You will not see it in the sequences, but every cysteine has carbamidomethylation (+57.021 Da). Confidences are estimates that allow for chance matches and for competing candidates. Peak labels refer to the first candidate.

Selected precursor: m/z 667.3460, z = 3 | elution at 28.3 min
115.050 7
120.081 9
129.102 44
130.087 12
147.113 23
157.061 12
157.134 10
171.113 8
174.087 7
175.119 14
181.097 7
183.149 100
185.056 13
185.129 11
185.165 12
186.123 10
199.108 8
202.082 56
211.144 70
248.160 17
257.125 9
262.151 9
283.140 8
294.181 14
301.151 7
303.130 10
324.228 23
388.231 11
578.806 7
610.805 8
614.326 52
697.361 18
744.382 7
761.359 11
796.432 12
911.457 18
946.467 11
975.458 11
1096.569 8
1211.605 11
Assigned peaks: 174.087: a2; 175.119: y1; 185.056: b2-NH3; 202.082: b2; 301.151: int DGK; 303.130: b3; 324.228: int PIL; 388.231: y3; 614.326: y5; 697.361: y6-CH4SO; 744.382: y13++; 761.359: y6; 796.432: y7-CH4SO; 911.457: y8-CH4SO; 975.458: y8; 1096.569: y10-CH4SO; 1211.605: y11-CH4SO
Best match: SNTPILVDGKDVM[+15.9949]PEVNR [90%]
Mods: oxidation on M13 | Elemental formula: C84H142N24O30S | Matched intensity: 40% | Protein match: Glucose-6-phosphate isomerase (GPI, A0ABI7XMM7) | Protein positions: 187-204 | Order taken from the database: S1-N2, P4-I5, L6-K10, D11-V12, P14-E15, V16-N17

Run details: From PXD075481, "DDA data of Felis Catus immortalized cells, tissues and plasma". Sample origin: Felis catus. The proteins underwent trypsin digestion. Spectra were recorded on Q Exactive HF using HCD fragmentation.